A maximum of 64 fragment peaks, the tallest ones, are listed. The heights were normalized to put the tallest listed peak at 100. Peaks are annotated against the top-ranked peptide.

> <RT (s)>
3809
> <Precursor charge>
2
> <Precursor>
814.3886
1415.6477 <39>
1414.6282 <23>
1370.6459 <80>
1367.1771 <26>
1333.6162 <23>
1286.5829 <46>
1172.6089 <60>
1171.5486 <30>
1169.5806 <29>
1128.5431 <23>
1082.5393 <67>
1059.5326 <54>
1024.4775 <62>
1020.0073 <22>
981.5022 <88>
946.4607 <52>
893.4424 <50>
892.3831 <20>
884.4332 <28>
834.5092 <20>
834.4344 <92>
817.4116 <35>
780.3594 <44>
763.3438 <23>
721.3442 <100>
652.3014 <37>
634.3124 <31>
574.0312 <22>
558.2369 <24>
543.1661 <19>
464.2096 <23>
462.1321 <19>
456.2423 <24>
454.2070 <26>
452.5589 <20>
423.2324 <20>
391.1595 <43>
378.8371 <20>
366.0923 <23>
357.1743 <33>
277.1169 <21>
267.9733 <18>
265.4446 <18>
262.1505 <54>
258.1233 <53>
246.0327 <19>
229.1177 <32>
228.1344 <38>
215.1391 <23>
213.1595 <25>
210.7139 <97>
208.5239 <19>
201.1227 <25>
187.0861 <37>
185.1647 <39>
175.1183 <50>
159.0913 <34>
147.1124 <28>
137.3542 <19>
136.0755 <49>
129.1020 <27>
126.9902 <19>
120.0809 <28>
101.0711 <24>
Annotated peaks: 175.1183 y1 | 262.1505 y2 | 464.2096 y4 | 634.3124 y6 | 721.3442 y7 | 834.4344 y8 | 981.5022 y9 | 1082.5393 y10 | 1169.5806 y11 | 1370.6459 y13 | 258.1233 b2 | 817.4116 y8-17 | 120.0809 immonium F | 159.0913 immonium W
First choice: AWSNSTFLSGLSDSR
Probability: 99%
Molecular formula: C70H106N20O25
Calculated monoisotopic mass: 1626.7638 Da
Precursor error: -0.7 ppm
Bond coverage: 10 of 14
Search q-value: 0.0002
Precursor neutral mass: 1626.763 Da
Residues whose order the peaks leave open: A1-W2, S3-N4, G10-L11, S12-D13
Further peaks fit a co-eluting peptide: VIQDFMIQGGDFTR [z=2] - 213.1595 b2 | 423.2324 y3 | 456.2423 b4 | 652.3014 y6 | 780.3594 y7 | 893.4424 y8 | 1171.5486 y10 | 1286.5829 y11

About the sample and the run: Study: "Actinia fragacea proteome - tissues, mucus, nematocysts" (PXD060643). The sample analysed here came from Actinia fragacea. Sample conditions: material: nematocysts; extract: SDT buffer protein extract, trypsin digest. The protein sample was treated with trypsin for digestion. These spectra were measured on Q Exactive HF.